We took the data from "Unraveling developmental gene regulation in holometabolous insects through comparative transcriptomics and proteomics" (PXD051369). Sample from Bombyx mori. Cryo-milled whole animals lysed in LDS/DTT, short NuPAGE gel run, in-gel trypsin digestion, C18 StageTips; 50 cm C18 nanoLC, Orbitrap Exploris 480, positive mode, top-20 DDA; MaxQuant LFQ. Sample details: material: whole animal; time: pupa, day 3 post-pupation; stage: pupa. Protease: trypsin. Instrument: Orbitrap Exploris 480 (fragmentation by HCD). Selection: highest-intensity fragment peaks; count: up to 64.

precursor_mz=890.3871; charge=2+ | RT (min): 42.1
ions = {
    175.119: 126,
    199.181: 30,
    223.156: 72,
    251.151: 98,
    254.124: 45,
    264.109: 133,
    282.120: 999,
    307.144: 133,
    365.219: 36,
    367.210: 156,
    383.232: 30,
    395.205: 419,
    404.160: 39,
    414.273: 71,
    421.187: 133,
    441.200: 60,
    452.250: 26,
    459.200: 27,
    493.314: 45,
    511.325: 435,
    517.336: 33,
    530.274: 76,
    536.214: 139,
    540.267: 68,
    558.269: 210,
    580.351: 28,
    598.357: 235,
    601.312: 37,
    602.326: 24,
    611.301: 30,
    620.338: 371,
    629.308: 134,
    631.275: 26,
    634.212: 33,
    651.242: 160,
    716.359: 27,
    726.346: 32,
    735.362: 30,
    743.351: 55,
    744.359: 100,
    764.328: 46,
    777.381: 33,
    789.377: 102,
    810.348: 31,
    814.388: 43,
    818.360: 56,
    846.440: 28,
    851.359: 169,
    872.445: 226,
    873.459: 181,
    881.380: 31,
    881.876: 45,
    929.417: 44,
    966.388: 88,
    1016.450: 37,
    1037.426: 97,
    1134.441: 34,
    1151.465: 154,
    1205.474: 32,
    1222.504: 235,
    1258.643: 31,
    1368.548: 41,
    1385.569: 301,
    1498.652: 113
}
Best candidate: SGHLYANADSIDDNC[Carbamidomethyl]K - 0.99
PTMs: carbamidomethylation on C15; Monoisotopic mass: 1778.7530 Da; Share of listed intensity explained: 65%; Species: Bombyx mori; Residues whose order the peaks leave open: S1-G2, C15-K16
Ions assigned: 307.14 (y2 +C[Carbamidomethyl]K), 421.19 (y3 +N), 536.21 (y4 +D), 651.24 (y5 +D), 764.33 (y6 +I), 851.36 (y7 +S), 966.39 (y8 +D), 1037.43 (y9 +A), 1151.47 (y10 +N), 1222.50 (y11 +A), 1385.57 (y12 +Y), 1498.65 (y13 +L), 818.36 (y14^2 +H), 282.12 (b3 +SGH), 395.21 (b4 +L), 558.27 (b5 +Y), 629.31 (b6 +A), 743.35 (b7 +N), 814.39 (b8 +A), 929.42 (b9 +D), 1016.45 (b10 +S), 404.16 (y3-NH3), 634.21 (y5-NH3), 1134.44 (y10-NH3), 1205.47 (y11-NH3), 1368.55 (y12-NH3), 264.11 (b3-H2O), 611.30 (b6-H2O), 254.12 (a3), 367.21 (a4), 530.27 (a5), 601.31 (a6), 881.38 (parent-H2O^2), 881.88 (parent-NH3^2), 223.16 (internal-HL-CO), 251.15 (internal-HL)